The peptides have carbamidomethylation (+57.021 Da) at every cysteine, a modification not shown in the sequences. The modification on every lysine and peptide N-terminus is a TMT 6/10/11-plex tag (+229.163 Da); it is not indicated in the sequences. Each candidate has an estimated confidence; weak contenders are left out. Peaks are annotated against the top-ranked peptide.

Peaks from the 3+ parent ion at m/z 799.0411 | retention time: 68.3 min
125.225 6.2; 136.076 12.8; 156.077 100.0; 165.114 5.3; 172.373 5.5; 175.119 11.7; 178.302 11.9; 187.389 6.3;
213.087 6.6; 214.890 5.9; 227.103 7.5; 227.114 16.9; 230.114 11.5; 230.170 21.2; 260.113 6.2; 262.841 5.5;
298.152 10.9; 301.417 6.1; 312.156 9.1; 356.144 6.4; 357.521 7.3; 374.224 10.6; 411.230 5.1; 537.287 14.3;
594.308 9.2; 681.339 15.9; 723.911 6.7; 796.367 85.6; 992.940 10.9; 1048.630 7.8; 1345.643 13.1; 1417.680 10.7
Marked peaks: 156.08: y1, 796.37: b6, 230.17: whole tag, 227.11: y2, 681.34: b5, 537.29: b3, 136.08: immonium Y, 298.15: y3, 992.94: b15^2, 374.22: b2, 594.31: b4, 227.10: int(PE), 213.09: int(DP), 356.14: int(PEE)
Top hit: GSYGSDPEEEEYRQQLAAH
Match probability: 99%
Molecular formula: C99[13C]4H152N27[15N]O38; Mass error: +3.7 ppm; Bond coverage: 9 of 18; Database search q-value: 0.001; Specificity: one end was not made by the enzyme; Stretches of unproven order: G1-S2, P7-Q15

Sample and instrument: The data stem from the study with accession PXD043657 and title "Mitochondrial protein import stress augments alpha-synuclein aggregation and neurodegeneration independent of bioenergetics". Sampled organism(s): Mus musculus. Sample conditions: material: spinal cord, Triton X-100 insoluble fraction; extract: 0.5% Triton X-100 insoluble fraction. Digestion was done with trypsin. Instrument used: Orbitrap Fusion Lumos.